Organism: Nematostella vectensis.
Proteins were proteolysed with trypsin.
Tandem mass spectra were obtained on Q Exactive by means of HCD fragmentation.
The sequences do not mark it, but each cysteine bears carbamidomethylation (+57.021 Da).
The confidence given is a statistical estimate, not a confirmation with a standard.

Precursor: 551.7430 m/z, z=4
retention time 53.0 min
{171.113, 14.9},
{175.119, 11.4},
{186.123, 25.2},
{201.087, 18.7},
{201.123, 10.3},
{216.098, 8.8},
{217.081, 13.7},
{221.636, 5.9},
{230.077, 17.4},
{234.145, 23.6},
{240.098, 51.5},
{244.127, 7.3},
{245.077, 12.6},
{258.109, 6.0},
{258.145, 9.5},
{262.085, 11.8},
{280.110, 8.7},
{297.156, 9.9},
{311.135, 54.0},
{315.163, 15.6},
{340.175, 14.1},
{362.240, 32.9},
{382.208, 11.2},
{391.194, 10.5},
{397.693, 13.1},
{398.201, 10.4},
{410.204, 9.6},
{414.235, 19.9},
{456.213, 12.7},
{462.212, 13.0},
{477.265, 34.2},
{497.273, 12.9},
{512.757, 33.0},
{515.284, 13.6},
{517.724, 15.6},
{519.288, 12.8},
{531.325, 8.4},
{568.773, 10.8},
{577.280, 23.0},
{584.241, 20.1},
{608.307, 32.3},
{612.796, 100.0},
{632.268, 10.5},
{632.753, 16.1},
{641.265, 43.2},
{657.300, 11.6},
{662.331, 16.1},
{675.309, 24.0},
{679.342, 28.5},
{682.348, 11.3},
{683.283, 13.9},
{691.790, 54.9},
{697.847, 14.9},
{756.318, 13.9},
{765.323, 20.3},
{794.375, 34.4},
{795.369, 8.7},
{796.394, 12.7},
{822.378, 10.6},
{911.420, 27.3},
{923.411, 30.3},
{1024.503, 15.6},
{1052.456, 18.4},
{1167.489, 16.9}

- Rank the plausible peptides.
  GKEVTCFTNDEEDAMDKSK
Confidence: secure, 99%

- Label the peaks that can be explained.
  186.123 = b2, 201.123 = int(VT), 216.098 = int(TN), 217.081 = int(DE-CO), 230.077 = int(ND), 234.145 = y2, 244.127 = int(DK), 245.077 = int(DE), 258.145 = b5²⁺, 262.085 = int(TC), 297.156 = b3-H2O, 315.163 = b3, 340.175 = y6²⁺, 362.240 = y3, 397.693 = y7²⁺, 414.235 = b4, 462.212 = b8²⁺, 477.265 = y4, 497.273 = b5-H2O, 515.284 = b5, 517.724 = y9-H2O²⁺, 584.241 = y10²⁺, 608.307 = y5, 632.268 = b11-H2O²⁺, 632.753 = b11-NH3²⁺, 641.265 = b11²⁺, 657.300 = b6-H2O, 662.331 = y6-NH3, 675.309 = b6, 679.342 = y6, 683.283 = y12-NH3²⁺, 691.790 = y12²⁺, 756.318 = y13-H2O²⁺, 765.323 = y13²⁺, 794.375 = y7, 822.378 = b7, 923.411 = b8, 1052.456 = y9, 1167.489 = y10
Probably co-isolated: EQAVAEIDNYKSER/3 at m/z 551.27, with 175.119 = y1, 258.109 = b2, 391.194 = y3, 519.288 = y4, 682.348 = y5, 796.394 = y6, 911.420 = y7, 1024.503 = y8